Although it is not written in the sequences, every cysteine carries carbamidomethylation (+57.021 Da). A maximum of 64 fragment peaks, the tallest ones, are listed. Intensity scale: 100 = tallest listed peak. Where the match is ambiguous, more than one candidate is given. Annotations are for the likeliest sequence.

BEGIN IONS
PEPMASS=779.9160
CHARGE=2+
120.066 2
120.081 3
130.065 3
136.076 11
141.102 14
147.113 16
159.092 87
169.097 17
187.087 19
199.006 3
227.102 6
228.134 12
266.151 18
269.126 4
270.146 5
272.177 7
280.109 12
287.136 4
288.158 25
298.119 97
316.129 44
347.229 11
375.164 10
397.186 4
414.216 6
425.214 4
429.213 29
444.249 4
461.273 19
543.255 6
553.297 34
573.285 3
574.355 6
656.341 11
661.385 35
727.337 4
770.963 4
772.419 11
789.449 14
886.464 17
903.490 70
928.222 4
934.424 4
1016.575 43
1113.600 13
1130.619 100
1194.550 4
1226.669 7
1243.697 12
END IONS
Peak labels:
- 147.113: y1+ +K
- 347.229: y3+ +SL
- 461.273: y4+ +N
- 574.355: y5+ +L
- 661.385: y6+ +S
- 789.449: y7+ +Q
- 903.490: y8+ +N
- 1016.575: y9+ +L
- 1130.619: y10+ +N
- 1243.697: y11+ +L
- 316.129: b2+ +(+42.01)-SW
- 429.213: b3+ +L
- 543.255: b4+ +N
- 656.341: b5+ +L
- 444.249: y4-NH3+
- 772.419: y7-NH3+
- 886.464: y8-NH3+
- 1113.600: y10-NH3+
- 1226.669: y11-NH3+
- 298.119: b2-H2O+
- 228.134: LN internal
- 414.216: WLN internal
- 159.092: Imm-W
Proposed peptide: (+42.01)-SWLNLNQSLNSLK
Confidence in the match: confident, 99%
Also possible: none in contention
Formula: C69H111N19O22; Backbone bonds with an ion: 10 of 12; Protein match: Thyroid receptor-interacting protein 11-like isoform X1 (LOC113505488, A0A7E5WV30); Residues: 2-14; Species: Trichoplusia ni; Observed mass: 1557.817 Da; Order not shown by the fragments: S1-W2, S11-L12

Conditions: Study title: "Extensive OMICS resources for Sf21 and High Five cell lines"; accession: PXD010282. The study's record names Spodoptera frugiperda and Trichoplusia ni. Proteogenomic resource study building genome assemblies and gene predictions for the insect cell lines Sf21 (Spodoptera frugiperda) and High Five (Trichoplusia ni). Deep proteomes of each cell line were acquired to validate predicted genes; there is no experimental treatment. Digested with trypsin. Peaks come from MaxQuant's processed lists, in which most multiply charged fragments are given as 1+.